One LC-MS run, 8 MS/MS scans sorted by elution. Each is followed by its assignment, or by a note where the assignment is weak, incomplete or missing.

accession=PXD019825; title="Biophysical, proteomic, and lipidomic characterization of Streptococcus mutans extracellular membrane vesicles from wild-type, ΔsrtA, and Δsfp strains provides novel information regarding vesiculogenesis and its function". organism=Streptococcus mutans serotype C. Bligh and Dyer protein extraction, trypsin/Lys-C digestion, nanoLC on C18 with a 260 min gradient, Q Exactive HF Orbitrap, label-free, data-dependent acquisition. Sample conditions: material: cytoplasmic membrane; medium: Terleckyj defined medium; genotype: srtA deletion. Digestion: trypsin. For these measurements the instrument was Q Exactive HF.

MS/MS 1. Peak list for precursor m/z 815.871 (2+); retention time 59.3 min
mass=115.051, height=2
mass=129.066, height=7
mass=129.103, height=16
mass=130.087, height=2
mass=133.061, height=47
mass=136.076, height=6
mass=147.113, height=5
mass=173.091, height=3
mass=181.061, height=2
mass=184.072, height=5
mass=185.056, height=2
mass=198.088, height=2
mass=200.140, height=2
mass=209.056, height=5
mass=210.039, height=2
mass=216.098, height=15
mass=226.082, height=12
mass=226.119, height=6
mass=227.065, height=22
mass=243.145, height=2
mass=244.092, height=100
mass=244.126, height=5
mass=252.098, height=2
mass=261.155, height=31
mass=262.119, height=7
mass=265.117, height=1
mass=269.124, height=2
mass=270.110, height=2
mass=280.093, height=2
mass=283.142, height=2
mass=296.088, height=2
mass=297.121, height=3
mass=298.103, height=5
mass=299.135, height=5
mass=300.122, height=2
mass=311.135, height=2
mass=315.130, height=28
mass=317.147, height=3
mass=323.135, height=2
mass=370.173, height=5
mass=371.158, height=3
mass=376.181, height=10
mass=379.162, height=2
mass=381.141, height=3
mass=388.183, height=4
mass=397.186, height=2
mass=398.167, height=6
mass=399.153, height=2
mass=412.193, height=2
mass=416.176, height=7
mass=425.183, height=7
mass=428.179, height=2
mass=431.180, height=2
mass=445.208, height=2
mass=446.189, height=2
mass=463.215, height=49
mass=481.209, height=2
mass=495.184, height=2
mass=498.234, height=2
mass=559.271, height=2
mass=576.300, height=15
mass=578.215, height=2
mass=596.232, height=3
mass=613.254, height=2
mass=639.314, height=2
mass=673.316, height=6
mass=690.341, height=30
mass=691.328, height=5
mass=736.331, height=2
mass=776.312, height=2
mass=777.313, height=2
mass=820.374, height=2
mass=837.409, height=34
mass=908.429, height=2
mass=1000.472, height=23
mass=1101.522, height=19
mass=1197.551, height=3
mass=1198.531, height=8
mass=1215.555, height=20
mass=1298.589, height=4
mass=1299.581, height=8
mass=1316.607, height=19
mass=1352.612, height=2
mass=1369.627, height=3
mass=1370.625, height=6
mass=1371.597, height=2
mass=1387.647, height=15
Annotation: y1 147.113, y2 261.155, y3 376.181, y4 463.215, y5 576.300, y6 690.341, y7 837.409, y8 1000.472, y9 1101.522, y10 1215.555, y11 1316.607, y12 1387.647, b2 244.092, b3 315.130, b4 416.176, y1-H2O 129.103, y1-NH3 130.087, y2-H2O 243.145, y2-NH3 244.126, y4-H2O 445.208, y4-NH3 446.189, y5-NH3 559.271, y6-NH3 673.316, y10-H2O 1197.551, y10-NH3 1198.531, y11-H2O 1298.589, y11-NH3 1299.581, y12-H2O 1369.627, y12-NH3 1370.625, b2-H2O 226.082, b2-NH3 227.065, b3-H2O 297.121, b3-NH3 298.103, b4-H2O 398.167, b4-NH3 399.153, b6-H2O 613.254, b7-H2O 776.312, a2 216.098, a4 388.183, internal AT 173.091, internal FN 262.119, internal TY 265.117, internal TNT-H2O 299.135, internal TNT 317.147, internal NTY 379.162, internal YFN 425.183, Y immonium 136.076, b7-H2O iso1 777.313
Peptide call: DQATNTYFNISDNK
Chance of being right: 99%
Chemical formula: C69H103N19O27 | Calculated monoisotopic mass: 1629.7271 Da | Stretches of unproven order: D1-Q2

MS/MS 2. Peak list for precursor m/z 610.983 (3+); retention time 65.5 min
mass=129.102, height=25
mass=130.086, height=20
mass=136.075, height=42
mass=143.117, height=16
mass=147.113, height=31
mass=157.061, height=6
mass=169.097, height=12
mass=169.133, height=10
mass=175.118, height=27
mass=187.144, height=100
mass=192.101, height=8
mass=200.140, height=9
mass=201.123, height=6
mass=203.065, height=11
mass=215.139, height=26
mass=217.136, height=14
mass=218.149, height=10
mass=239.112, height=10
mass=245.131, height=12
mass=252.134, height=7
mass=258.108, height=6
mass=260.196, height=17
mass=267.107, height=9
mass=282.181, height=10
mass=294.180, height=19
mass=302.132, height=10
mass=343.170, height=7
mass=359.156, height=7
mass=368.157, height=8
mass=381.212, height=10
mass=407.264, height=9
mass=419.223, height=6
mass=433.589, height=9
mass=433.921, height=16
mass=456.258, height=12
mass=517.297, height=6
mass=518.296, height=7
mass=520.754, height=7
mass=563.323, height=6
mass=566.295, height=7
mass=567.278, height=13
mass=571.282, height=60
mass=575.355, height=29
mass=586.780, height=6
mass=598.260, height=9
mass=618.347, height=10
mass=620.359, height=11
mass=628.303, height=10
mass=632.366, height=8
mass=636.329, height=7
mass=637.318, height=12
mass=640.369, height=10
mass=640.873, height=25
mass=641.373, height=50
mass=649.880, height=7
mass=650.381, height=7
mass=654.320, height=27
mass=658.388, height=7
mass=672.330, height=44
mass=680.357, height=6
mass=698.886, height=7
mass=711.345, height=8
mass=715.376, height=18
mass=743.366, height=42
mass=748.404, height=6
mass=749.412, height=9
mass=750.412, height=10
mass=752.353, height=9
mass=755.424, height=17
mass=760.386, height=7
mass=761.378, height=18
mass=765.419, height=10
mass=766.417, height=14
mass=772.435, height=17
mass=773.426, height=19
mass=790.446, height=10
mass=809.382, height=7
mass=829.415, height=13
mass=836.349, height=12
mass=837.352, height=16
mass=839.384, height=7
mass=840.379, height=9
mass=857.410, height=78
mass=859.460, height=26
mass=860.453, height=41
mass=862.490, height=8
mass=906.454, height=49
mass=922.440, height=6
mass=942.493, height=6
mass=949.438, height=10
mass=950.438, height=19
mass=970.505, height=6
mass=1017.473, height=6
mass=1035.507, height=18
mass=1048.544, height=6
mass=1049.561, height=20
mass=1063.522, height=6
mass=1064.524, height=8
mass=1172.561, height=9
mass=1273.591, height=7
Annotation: y1 147.113, y2 218.149, y3 381.212, y5 567.278, y6 680.357, y8 906.454, y9 1035.507, y10 1172.561, y10^2 586.780, y11 1273.591, y11^2 637.318, y13^2 752.353, b2 215.139, y1-H2O 129.102, y1-NH3 130.086, y2-H2O 200.140, y2-NH3 201.123, y9-H2O 1017.473, y11-H2O^2 628.303, y13-H2O^2 743.366, b6-H2O 641.373, a2 187.144, internal THE 368.157, Y immonium 136.075
Peptide call: TIIMVTHEPEIADYAK
Chance of being right: 99%
Chemical formula: C82H131N19O26S | Calculated monoisotopic mass: 1829.9233 Da | Stretches of unproven order: T1-I2, M4-V5, P9-E10, A12-D13
Probably co-isolated: YTNDRGELIFTAADIK (3+, m/z 609.65): y2 260.196, y5 517.297, y6 618.347, b7 836.349, b8 949.438

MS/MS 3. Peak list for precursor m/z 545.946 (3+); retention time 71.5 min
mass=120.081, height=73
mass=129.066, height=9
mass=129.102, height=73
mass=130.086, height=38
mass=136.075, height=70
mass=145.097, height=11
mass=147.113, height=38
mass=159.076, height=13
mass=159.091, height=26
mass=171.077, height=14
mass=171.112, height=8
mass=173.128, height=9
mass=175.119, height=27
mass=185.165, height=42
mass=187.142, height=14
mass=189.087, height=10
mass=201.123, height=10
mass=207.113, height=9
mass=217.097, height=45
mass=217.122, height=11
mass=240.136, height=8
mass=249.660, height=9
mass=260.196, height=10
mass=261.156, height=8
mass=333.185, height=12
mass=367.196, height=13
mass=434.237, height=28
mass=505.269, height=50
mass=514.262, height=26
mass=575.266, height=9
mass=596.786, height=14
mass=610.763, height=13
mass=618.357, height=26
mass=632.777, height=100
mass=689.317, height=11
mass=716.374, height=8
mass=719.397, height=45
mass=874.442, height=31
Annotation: y1 175.119, y3 333.185, y4 434.237, y5 505.269, y6 618.357, y7 719.397, a2 185.165
Peptide call: VLEMEESVTLATSAR
Chance of being right: 90%
Chemical formula: C68H118N18O26S | Calculated monoisotopic mass: 1634.8185 Da | Stretches of unproven order: V1-V8, S13-A14

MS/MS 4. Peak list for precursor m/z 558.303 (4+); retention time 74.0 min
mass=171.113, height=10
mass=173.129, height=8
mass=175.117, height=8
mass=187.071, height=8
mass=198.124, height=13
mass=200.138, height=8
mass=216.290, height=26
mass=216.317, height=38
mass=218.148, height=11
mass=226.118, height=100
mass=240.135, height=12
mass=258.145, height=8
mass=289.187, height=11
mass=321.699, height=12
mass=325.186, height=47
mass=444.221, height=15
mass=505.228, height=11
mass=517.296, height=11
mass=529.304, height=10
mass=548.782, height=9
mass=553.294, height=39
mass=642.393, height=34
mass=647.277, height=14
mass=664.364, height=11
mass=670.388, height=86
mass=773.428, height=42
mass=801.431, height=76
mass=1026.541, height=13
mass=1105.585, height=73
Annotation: y2 218.148, y3 289.187, y5 517.296, y6 664.364, y10 1105.585, y10^2 553.294, b4 444.221, b6 670.388, b7 801.431, b9 1026.541, y2-H2O 200.138, a6 642.393, a7 773.428, internal AD 187.071, internal PQ-CO 198.124, internal PQ 226.118, internal PQV 325.186
Peptide call: TADRLLMPQVPTDKFIDAAK
Chance of being right: 90%
Chemical formula: C99H164N26O30S | Calculated monoisotopic mass: 2229.1827 Da | Stretches of unproven order: T1-R4, P8-Q9, P11-K14, I16-D17, A19-K20

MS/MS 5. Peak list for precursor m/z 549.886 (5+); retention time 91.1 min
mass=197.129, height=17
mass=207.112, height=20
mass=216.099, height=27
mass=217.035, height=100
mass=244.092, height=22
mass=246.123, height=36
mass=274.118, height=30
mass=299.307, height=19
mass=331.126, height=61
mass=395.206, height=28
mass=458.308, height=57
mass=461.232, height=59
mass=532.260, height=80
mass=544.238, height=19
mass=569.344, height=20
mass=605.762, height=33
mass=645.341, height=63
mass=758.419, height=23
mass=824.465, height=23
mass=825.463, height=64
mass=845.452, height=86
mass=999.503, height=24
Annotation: y3 395.206, y4 532.260, y5 645.341, y6 758.419, y7 845.452, b2 216.099
Peptide call: TNEYLEKYAHAVGLDPVSIIHGYR
Chance of being right: 90%
Chemical formula: C125H189N33O37 | Calculated monoisotopic mass: 2744.3922 Da | Stretches of unproven order: T1-N2, E3-V17, G22-R24

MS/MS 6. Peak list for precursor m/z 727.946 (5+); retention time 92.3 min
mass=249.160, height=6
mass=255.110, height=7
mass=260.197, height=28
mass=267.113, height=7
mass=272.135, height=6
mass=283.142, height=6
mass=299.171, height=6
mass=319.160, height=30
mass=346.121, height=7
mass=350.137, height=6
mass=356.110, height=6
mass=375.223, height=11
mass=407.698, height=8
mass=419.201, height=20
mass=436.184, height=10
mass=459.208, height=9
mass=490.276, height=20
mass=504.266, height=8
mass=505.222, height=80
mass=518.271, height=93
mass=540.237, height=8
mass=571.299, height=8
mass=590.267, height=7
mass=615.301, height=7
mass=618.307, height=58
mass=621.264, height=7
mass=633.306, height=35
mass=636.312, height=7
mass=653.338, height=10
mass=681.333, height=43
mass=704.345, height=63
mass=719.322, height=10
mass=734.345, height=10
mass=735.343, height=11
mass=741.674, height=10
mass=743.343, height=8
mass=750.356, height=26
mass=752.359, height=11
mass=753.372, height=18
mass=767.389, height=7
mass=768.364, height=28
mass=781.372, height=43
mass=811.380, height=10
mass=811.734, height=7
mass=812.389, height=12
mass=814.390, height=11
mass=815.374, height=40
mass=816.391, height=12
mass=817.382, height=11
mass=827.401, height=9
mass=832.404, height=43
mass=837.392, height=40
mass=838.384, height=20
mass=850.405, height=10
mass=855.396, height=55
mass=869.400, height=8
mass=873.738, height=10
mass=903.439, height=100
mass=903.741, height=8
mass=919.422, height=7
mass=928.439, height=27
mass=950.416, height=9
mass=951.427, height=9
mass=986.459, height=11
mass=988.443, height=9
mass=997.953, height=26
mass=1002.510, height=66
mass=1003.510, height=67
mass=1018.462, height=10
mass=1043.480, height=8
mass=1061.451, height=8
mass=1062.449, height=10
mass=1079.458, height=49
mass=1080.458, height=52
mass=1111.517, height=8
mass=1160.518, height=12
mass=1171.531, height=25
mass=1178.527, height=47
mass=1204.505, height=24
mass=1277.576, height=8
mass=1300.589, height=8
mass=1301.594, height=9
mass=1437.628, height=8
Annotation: y3 319.160, y5 505.222, y6 618.307, y7 781.372, y8 928.439, y10 1171.531, y11 1300.589, y12 1437.628, y12^2 719.322, y18^2 1111.517, y20^3 811.380, b2 272.135, b3 419.201, b4 518.271, b5 681.333, b6 768.364, b7 855.396, b8 1018.462, b10 1204.505, b11 1301.594, b2-NH3 255.110, b6-H2O 750.356, b7-H2O 837.392, b7-NH3 838.384, a4 490.276, a5 653.338, a7 827.401
Peptide call: DRFVYSSYADPLHYENIKHEGWFYLGEDGK
Chance of being right: 99%
Chemical formula: C169H231N41O50 | Calculated monoisotopic mass: 3634.6793 Da | Stretches of unproven order: D1-R2, A9-D10, H13-K18, G21-W22, G26-E27, D28-K30

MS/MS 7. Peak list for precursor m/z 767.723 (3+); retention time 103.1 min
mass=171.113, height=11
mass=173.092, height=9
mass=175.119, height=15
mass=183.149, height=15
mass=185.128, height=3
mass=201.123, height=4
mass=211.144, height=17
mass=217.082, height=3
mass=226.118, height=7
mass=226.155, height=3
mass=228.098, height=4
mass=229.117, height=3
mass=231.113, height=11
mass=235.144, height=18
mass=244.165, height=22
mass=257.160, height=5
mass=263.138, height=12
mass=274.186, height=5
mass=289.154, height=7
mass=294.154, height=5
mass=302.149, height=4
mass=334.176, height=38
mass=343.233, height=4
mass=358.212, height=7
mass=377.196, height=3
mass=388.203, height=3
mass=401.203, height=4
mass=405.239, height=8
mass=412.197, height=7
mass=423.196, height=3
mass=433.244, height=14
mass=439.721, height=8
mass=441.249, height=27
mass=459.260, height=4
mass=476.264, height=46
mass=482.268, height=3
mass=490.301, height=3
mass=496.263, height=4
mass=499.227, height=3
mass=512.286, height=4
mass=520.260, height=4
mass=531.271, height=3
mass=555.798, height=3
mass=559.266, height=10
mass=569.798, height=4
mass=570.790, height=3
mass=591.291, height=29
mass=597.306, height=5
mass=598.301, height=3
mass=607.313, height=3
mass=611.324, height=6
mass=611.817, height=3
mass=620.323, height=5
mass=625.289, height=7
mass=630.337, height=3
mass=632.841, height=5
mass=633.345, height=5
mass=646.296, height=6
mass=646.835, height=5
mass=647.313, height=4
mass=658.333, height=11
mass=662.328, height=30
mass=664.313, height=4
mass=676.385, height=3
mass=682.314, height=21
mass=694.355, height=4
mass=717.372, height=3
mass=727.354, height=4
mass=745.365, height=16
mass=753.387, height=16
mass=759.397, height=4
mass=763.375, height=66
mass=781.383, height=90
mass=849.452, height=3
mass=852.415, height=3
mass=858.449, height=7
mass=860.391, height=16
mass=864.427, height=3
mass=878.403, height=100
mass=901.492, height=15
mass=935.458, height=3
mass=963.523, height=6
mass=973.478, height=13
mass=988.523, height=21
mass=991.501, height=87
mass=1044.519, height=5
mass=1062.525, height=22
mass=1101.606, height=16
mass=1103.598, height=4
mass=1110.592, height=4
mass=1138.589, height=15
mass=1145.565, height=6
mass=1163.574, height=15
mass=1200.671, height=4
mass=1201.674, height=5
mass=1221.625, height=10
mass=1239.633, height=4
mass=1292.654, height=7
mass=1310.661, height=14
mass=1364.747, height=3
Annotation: y1 175.119, y2 274.186, y4 476.264, y5 591.291, y6 662.328, y7 763.375, y8 878.403, y10 1062.525, y11 1163.574, b6 625.289, b7 682.314, b8 781.383, b9^2 439.721, b10^2 496.263, b11 1138.589, b11^2 569.798, b12 1239.633, b12^2 620.323, b13 1310.661, y2-NH3 257.160, y3-NH3 388.203, y7-H2O 745.365, y8-H2O 860.391, y9-H2O 973.478, y10-H2O 1044.519, y11-H2O 1145.565, y12-NH3^2 647.313, b3-H2O 228.098, b12-H2O 1221.625, b13-H2O 1292.654, b13-H2O^2 646.835, a8 753.387, a11 1110.592, internal TA 173.092, internal PL-CO 183.149, internal AI 185.128, internal LD-CO 201.123, internal PL 211.144, internal DT 217.082, internal LD 229.117, internal HGV 294.154, internal PLF 358.212, internal SAIE 401.203, internal EHGV 423.196, internal LFTA 433.244, internal PLFT 459.260
Peptide call: SSAIEHGVPLFTALDTADAMVR
Chance of being right: 99%
Chemical formula: C100H161N27O33S | Calculated monoisotopic mass: 2300.1471 Da | Stretches of unproven order: S1-H6, A19-M20

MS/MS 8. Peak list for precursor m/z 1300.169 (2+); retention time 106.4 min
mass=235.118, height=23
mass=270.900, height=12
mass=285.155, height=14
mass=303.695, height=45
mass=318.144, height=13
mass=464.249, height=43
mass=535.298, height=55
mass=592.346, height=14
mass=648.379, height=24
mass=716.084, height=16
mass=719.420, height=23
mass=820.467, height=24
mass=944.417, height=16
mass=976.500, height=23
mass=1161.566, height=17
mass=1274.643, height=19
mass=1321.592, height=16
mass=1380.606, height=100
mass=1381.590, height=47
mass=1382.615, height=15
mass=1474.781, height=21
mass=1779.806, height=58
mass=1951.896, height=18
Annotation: b3 285.155, b5 535.298, b6 648.379, b7 719.420, b8 820.467
Peptide call: NLGIHIATPVFDGATSDDLWETVK
Chance of being right: 60%